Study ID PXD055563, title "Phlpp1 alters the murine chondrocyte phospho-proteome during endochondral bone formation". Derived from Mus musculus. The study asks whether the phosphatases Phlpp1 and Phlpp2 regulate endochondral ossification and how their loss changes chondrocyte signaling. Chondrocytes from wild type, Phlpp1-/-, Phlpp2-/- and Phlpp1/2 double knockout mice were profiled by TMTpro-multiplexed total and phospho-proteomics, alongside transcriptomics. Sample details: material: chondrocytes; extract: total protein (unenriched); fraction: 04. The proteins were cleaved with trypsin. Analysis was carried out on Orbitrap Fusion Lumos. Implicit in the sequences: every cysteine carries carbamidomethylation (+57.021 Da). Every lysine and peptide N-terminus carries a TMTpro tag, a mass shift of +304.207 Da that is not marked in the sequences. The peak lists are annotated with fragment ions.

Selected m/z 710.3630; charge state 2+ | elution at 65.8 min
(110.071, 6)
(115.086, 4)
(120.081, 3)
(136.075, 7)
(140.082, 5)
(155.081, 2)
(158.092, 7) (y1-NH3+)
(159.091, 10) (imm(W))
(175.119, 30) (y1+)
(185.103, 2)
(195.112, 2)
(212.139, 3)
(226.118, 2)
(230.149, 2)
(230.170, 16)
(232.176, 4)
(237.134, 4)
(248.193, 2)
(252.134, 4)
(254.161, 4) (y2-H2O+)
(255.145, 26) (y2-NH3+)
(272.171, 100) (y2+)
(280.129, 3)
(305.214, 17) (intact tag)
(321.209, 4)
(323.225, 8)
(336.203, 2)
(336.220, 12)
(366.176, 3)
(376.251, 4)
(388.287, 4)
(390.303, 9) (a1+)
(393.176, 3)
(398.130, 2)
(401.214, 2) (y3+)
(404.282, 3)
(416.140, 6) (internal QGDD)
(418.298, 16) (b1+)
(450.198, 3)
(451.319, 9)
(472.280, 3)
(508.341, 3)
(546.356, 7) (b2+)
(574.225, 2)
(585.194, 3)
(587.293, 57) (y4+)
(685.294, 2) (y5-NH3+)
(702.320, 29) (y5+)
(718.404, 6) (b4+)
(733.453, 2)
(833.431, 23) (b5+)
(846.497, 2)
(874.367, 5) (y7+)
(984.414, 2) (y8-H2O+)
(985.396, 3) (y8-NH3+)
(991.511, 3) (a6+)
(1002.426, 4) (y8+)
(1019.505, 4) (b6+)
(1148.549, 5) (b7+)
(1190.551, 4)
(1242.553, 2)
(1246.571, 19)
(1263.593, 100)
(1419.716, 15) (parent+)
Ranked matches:
- IQGDDWEPR (0.99)
Mods: only the fixed ones
Formula: C56[13C]7H95N15[15N]2O20
Calculated monoisotopic mass: 1418.7115 Da
Precursor error: -0.0 ppm
Matched intensity: 59%
Backbone bonds with an ion: 7 of 8
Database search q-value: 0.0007
From protein: BAG family molecular chaperone regulator 3 (Bag3, Q9JLV1)
Protein's organism: Mus musculus